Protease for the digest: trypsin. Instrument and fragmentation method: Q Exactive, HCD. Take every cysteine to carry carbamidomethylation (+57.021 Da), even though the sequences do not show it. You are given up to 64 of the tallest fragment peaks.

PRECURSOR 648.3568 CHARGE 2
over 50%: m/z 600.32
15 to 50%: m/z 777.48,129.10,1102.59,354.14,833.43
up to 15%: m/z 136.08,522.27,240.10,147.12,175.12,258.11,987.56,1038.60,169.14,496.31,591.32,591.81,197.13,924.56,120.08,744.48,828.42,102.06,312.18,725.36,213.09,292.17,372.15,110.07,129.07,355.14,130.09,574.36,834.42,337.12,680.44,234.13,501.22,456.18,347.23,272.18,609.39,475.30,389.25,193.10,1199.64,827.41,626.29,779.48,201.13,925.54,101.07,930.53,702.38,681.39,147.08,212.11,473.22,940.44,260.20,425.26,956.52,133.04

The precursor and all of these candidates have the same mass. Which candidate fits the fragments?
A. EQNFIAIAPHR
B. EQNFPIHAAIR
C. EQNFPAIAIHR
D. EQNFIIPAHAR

It is C, EQNFPAIAIHR. Compare the matched b and y ions: 7 for A, 6 for B, 10 for C and 6 for D.

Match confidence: 0.99
Peak assignments:
mz,ion
777.48,y7
354.14,b3-H2O
240.10,b2-H2O
175.12,y1
258.11,b2
1038.60,y9
496.31,y4
924.56,y8
120.08,imm(F)
102.06,a1
312.18,y2
372.15,b3
110.07,imm(H)
680.44,y6
501.22,b4-H2O
609.39,y5
389.25,y7(2+)
101.07,imm(Q)
425.26,y3